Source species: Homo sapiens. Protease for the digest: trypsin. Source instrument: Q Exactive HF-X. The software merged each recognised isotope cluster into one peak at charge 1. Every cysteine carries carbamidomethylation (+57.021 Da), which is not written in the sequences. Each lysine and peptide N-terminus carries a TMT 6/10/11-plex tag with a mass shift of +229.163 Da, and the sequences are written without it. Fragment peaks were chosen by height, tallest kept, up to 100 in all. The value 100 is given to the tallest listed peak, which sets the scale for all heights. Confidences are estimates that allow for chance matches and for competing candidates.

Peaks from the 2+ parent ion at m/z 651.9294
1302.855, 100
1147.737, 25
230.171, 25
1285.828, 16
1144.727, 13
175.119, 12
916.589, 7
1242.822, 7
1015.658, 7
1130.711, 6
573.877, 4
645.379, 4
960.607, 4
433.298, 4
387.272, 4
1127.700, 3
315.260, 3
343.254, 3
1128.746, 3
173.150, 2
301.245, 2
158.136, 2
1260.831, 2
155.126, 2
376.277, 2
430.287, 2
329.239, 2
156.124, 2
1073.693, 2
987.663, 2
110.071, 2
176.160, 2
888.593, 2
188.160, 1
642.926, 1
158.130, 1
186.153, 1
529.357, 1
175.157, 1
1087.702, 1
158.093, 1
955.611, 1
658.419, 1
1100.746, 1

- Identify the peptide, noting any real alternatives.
    ISKEVIR	0.95

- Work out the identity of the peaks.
  precursor = 1302.855, cleaved tag = 230.171, y1 = 175.119, b4 = 916.589, b5 = 1015.658, y6 = 960.607, y3 = 387.272, a1 = 315.260, b1 = 343.254, b6 = 1128.746, b2 = 430.287, a5 = 987.663, a4 = 888.593, precursor-H2O^2+ = 642.926, y1-NH3 = 158.093, a6 = 1100.746

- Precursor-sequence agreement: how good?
  Computed m/z 651.9291, giving +0.4 ppm error.

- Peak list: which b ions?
  b1, b2, b4, b5 and b6.